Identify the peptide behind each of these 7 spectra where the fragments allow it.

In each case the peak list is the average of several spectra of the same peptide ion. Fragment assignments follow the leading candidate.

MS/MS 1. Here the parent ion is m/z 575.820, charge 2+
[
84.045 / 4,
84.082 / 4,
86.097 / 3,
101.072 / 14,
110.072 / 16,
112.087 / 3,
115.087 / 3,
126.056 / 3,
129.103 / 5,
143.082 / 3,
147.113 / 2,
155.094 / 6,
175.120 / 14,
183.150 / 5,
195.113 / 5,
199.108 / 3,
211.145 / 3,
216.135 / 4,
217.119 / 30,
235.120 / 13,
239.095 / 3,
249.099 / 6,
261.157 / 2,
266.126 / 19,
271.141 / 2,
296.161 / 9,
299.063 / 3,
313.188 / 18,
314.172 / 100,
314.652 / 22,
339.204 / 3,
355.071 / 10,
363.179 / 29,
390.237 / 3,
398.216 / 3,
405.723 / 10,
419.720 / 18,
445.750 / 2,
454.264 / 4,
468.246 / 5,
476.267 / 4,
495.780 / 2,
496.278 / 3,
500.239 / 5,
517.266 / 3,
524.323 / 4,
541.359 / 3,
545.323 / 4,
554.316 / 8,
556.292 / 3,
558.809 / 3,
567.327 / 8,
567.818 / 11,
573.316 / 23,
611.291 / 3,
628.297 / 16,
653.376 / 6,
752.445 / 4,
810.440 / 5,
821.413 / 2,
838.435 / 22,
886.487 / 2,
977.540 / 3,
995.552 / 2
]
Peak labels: 147.113: y1 +K; 261.157: y3 +GG; 398.216: y4 +H; 653.376: y7 +AAL; 752.445: y8 +V; 143.082: b2 +AA; 271.141: b3 +Q; 445.750: b9^2; 129.103: y1-H2O; 115.087: a2; 84.045: imm(Q-NH3); 84.082: imm(K-NH3); 86.097: imm(L/I); 101.072: imm(Q); 110.072: imm(H)
Likeliest peptide: AAQQVAALHGGK (90%)

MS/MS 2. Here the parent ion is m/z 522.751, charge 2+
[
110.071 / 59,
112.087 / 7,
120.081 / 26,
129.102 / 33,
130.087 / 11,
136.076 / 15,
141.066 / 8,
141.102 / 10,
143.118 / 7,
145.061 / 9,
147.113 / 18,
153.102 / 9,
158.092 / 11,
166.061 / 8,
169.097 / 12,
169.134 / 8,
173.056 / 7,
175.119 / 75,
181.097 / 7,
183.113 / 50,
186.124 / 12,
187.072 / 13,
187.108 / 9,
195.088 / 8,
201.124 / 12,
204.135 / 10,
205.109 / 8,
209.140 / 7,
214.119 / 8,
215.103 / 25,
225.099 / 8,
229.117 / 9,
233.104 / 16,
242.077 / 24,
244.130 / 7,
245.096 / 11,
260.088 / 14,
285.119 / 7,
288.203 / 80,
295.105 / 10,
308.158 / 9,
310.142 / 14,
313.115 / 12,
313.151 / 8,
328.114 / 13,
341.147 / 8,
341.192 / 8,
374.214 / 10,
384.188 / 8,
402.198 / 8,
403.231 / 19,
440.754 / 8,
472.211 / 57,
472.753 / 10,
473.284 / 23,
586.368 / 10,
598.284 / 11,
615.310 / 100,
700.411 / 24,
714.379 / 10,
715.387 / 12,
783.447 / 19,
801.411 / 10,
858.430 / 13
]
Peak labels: 175.119: y1 +R; 288.203: y2 +L; 403.231: y3 +D; 615.310: y5 +PD; 308.158: y5^2; 714.379: y6 +V; 801.411: y7 +S; 858.430: y8 +G; 187.072: b2 +AN(+0.98); 158.092: y1-NH3; 598.284: y5-NH3; 313.115: b4-H2O; 242.077: internal-N(+0.98)GS-H2O; 244.130: internal-GSV; 260.088: internal-N(+0.98)GS; 328.114: internal-PDD; 112.087: imm(R-NH3)
Likeliest peptide: AN(+0.98)GSVPDDLR (99%)

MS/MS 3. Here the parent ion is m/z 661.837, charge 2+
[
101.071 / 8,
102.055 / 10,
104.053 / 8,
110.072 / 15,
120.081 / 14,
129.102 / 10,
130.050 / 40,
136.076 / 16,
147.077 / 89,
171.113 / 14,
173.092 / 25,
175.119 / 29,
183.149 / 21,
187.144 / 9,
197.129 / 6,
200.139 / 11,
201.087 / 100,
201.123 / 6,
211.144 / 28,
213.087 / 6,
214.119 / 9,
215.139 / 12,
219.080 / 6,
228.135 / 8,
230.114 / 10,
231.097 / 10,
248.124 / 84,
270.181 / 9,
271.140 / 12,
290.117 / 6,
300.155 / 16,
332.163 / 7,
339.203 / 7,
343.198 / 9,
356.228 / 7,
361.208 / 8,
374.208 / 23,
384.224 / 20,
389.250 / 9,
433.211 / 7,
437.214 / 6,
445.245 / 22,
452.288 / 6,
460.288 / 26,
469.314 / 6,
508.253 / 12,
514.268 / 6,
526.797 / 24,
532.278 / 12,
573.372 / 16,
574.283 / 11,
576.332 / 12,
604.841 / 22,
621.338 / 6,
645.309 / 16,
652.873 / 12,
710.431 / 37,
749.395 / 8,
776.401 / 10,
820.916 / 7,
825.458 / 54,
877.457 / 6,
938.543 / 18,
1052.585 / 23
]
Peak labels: 147.077: y1 +Q; 248.124: y2 +T; 361.208: y3 +L; 201.087: b2 +AE; 300.155: b3 +V; 130.050: y1-NH3; 230.114: y2-H2O; 231.097: y2-NH3; 343.198: y3-H2O; 173.092: a2; 290.117: internal-ASM; 332.163: internal-SML; 374.208: internal-PLY; 433.211: internal-SMLT; 445.245: internal-PLYA; 532.278: internal-PLYAS; 101.071: imm(Q); 102.055: imm(E); 104.053: imm(M); 136.076: imm(Y)
Likeliest peptide: AEVPLYASMLTQ (90%)

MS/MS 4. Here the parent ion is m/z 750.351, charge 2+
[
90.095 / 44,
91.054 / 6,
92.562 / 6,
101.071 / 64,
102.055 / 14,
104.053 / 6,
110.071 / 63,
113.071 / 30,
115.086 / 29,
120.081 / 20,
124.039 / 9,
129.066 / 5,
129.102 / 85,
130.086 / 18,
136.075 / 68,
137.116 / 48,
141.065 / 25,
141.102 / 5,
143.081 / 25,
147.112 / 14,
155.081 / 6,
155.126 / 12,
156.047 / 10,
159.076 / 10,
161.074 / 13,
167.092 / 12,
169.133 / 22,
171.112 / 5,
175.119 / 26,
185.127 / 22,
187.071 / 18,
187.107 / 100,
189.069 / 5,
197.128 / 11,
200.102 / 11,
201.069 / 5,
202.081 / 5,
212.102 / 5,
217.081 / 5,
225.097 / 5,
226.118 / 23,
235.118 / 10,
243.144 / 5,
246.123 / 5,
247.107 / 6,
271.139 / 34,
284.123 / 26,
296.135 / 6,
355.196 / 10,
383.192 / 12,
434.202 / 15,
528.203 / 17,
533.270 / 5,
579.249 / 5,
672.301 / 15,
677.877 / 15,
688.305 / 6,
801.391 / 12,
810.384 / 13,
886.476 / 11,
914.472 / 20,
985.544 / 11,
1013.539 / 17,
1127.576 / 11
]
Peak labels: 187.107: y2 +PA; 672.301: y7; 143.081: b2 +AA; 271.139: b3 +Q; 434.202: b4 +Y; 533.270: b5 +V; 810.384: b8-H2O; 115.086: a2; 243.144: a3; 284.123: internal-PGE; 296.135: internal-ASH; 383.192: internal-PGEV; 101.071: imm(Q); 102.055: imm(E); 110.071: imm(H); 136.075: imm(Y)
Likeliest peptide: AAQYVASHPGEVCPA (90%)

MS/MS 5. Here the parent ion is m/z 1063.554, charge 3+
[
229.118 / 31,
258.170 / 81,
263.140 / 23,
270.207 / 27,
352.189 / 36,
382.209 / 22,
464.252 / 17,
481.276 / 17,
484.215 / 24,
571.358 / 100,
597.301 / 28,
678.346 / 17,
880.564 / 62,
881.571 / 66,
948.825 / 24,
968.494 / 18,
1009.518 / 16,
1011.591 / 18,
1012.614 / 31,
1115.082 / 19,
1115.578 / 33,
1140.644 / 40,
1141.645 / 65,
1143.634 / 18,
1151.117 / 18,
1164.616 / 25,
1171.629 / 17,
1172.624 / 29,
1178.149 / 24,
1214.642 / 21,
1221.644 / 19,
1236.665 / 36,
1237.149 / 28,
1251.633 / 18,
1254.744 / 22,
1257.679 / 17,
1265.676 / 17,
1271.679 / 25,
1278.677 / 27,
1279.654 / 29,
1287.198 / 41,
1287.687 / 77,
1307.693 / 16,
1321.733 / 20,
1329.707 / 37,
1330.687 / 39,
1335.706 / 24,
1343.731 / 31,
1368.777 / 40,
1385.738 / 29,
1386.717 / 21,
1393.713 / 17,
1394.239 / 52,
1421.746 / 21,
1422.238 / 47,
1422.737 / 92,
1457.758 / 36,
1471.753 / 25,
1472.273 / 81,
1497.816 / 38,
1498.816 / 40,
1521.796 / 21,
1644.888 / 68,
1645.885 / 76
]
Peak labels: 1287.687: y25^2; 1172.624: b25^2; 1236.665: b26^2 +Q; 1329.707: b28^2 +GE; 1393.713: b29^2 +Q; 1422.238: b30^2 +G; 1471.753: b31^2 +V; 229.118: y2-H2O; 1141.645: y22-NH3^2; 1278.677: y25-H2O^2; 1335.706: y26-NH3^2; 1385.738: y27-H2O^2; 1421.746: y28-NH3^2; 1521.796: y31-H2O^2; 484.215: b7-H2O; 597.301: b8-H2O; 1237.149: b26^2 iso1; 1422.737: b30^2 iso1; 1472.273: b31^2 iso1
Likeliest peptide: AGGGSATLSMGQAAARFGLSLVRALQGEQGVVE (60%) / other (40%)

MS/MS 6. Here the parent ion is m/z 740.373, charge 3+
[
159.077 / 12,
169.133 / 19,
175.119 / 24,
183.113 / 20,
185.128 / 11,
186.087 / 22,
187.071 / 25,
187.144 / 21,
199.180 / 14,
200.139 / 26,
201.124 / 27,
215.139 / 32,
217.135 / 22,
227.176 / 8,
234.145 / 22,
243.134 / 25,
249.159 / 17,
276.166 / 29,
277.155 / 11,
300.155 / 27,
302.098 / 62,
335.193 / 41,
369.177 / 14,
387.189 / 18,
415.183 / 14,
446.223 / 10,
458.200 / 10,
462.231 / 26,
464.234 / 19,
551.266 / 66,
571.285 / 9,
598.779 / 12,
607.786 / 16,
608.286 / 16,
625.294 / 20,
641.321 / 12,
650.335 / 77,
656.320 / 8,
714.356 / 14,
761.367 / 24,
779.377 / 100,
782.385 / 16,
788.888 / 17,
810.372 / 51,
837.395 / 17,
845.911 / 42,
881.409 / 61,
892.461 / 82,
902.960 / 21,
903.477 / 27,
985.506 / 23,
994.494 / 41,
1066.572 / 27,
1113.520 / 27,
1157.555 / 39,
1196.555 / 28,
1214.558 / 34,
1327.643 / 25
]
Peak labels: 234.145: y2 +SK; 335.193: y3 +T; 464.234: y4 +E; 551.266: y5 +S; 650.335: y6 +V; 779.377: y7 +E; 892.461: y8 +L; 902.960: y16^2; 187.071: b2 +AD; 302.098: b3 +D; 415.183: b4 +I; 656.320: b6 +QI; 1113.520: b10; 1214.558: b11 +T; 607.786: b11^2; 1327.643: b12 +L; 446.223: y4-H2O; 761.367: y7-H2O; 1196.555: b11-H2O; 598.779: b11-H2O^2; 159.077: a2; 387.189: a4; 187.144: internal-TL-CO; 199.180: internal-LL-CO; 215.139: internal-TL; 227.176: internal-LL; 243.134: internal-LE; 458.200: internal-RDAD; 608.286: b11^2 iso1; 903.477: y16^2 iso1
Likeliest peptide: ADDIQIRDADTLLEVSETSK (99%)

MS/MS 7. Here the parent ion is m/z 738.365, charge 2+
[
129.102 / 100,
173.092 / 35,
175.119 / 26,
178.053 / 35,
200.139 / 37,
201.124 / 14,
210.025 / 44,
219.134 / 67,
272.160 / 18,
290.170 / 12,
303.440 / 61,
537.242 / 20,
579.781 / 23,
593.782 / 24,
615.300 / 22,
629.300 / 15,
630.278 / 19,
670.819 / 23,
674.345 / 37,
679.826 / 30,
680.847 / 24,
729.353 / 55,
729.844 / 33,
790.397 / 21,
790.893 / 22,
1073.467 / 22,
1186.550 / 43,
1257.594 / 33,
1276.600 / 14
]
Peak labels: 219.134: y2 +TV; 290.170: y3 +A; 1276.600: y12; 200.139: b2 +AK; 630.278: b6; 1073.467: b10; 537.242: b10^2; 1186.550: b11 +I; 593.782: b11^2; 1257.594: b12 +A; 629.300: b12^2; 679.826: b13^2 +T; 201.124: y2-H2O; 272.160: y3-H2O; 670.819: b13-H2O^2; 729.353: precursor-H2O^2; 729.844: precursor-NH3^2; 173.092: internal-AT
Likeliest peptide: AKDEADEKDAIATV (90%)

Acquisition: The sample material stems from Escherichia coli. Fragmentation = HCD.